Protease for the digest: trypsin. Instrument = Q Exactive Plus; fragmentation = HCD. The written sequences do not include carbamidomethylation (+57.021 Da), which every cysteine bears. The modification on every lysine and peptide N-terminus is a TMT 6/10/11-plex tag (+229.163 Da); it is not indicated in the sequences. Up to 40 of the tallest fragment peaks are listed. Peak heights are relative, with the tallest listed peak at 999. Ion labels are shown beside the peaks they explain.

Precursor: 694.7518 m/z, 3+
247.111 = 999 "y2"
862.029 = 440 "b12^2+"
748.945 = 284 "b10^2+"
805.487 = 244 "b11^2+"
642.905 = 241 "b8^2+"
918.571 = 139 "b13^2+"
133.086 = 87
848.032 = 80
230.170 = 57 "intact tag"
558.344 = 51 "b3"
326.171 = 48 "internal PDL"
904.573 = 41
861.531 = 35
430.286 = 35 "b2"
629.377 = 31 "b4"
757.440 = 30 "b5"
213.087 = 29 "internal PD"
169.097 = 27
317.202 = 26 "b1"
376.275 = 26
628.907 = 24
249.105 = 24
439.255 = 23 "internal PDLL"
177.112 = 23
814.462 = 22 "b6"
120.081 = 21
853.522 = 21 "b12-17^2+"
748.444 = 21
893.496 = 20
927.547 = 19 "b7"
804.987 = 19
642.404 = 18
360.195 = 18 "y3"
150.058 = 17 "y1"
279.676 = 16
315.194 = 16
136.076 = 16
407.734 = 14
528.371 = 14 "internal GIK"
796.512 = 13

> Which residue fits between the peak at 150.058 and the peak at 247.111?
Peak-to-peak difference 97.053; matches proline (P), residue mass 97.053.

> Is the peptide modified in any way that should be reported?
No modifications to list.

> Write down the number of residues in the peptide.
Residue count: 15.

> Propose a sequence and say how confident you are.
SIQAQGIKPDLLIPM
Posterior probability: 99%
Competing matches: -

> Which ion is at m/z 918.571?
Identity of m/z 918.571: b13^2+ - the first 13 residues (SIQAQGIKPDLLI), charge 2+.

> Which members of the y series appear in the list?
y1, y2 and y3.

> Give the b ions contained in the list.
b1, b2, b3, b4, b5, b6, b7, b8, b10, b11, b12 and b13.

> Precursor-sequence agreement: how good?
The calculated value is m/z 694.7514, and the resulting error is +0.5 ppm.